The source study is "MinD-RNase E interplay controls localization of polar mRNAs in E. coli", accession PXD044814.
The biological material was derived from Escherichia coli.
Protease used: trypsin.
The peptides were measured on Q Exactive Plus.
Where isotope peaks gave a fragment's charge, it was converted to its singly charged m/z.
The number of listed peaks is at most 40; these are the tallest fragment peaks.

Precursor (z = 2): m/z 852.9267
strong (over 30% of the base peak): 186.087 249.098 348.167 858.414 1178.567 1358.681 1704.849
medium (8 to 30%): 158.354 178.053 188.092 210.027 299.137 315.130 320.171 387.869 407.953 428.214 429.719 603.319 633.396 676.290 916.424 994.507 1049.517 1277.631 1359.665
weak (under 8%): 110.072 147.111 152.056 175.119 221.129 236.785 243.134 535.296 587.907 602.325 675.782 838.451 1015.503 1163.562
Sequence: NAELVEESAQVSAMVK
Match probability: 90%
Mods: none; Monoisotopic mass: 1703.8400 Da; Precursor mass error: -0.7 ppm; Intensity explained: 30%; Backbone bonds with an ion: 7 of 15; From protein: Aerotaxis receptor (aer, P50466); Protein's organism: Escherichia coli; Measured neutral mass: 1703.839 Da; Order not shown by the fragments: N1-A2, E7-V11, S12-V15
What each peak is:
y1: 147.111
y5: 535.296
y10: 1049.517
y11: 1178.567
y12: 1277.631
b2: 186.087
b3: 315.130
b4: 428.214
parent: 1704.849